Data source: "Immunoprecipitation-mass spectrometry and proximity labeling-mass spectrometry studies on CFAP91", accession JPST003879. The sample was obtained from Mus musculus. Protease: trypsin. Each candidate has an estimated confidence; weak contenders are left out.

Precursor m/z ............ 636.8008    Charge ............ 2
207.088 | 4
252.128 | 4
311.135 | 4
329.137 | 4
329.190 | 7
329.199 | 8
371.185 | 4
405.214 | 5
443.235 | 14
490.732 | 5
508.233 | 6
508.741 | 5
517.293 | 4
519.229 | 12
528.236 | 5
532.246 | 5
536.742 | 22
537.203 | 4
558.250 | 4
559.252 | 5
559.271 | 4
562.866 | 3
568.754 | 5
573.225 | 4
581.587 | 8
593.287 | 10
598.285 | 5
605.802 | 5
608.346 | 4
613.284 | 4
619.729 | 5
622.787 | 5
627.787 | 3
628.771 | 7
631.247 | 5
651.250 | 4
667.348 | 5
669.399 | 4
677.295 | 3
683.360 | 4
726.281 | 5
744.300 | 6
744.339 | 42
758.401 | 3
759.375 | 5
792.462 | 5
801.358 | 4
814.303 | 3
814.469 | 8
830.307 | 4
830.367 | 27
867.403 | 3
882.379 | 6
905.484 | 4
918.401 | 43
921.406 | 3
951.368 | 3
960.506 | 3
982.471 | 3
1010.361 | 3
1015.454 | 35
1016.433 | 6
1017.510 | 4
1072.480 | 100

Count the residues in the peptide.
12 residues in total.

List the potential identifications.
- SIGPSSWDNPGR, probability 99%

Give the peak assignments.
y3 = 329.190, y4 = 443.235, y9²⁺ = 508.233, y10-NH3²⁺ = 528.236, y10²⁺ = 536.742, int. PSSWD = 573.225, y11²⁺ = 593.287, precursor-H2O²⁺ = 627.787, y6 = 744.339, b8 = 830.367, y8 = 918.401, y9 = 1015.454, y10 = 1072.480

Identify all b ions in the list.
b8.

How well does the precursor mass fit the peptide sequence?
Theory gives m/z 636.8020; the error is then -1.9 ppm.

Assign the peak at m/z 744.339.
The peak at m/z 744.339 is y6: the last 6 residues (WDNPGR), charge 1+.

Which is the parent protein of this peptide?
Receptor accessory protein 6 (Reep6, D3YTR1), residues 235 to 246.